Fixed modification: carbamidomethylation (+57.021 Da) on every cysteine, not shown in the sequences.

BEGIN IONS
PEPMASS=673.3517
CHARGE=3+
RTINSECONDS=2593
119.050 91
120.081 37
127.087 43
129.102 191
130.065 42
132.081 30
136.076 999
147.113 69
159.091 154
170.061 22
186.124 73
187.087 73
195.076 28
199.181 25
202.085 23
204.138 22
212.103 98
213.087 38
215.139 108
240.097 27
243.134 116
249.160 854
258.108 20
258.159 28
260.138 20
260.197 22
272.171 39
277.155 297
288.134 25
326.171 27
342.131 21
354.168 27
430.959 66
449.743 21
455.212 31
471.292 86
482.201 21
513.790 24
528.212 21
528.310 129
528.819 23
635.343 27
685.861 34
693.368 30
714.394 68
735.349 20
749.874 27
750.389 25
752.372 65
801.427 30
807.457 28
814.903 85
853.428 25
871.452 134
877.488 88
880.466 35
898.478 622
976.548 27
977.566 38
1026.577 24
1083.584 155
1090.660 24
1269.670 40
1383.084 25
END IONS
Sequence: YLLEETWGKPSWGPNIK
How sure: 0.99
Close rivals: none
Mods: none
Calculated mass: 2017.0309 Da
Precursor mass error: +1.2 ppm
Matched intensity: 79%
Bonds covered: 14 of 16
Protein match: ERO1-like protein beta (ERO1B, Q86YB8)
Organism: Homo sapiens
Observed mass: 2017.033 Da
Order taken from the database: Y1-L2, P14-N15
Peak labels:
147.113,y1+
260.197,y2+
471.292,y4+
528.310,y5+
714.394,y6+
801.427,y7+
898.478,y8+
449.743,y8++
1026.577,y9+
513.790,y9++
1083.584,y10+
1269.670,y11+
635.343,y11++
685.861,y12++
750.389,y13++
814.903,y14++
871.452,y15++
277.155,b2+
129.102,y1-H2O+
880.466,y8-H2O+
249.160,a2+
186.124,int(GK)
212.103,int(PN)
215.139,int(LE-CO)
243.134,int(LE)
260.138,int(TW-CO)
288.134,int(TW)
136.076,imm. Y
159.091,imm. W

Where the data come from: Biological source: Homo sapiens. Precursors were fragmented using HCD.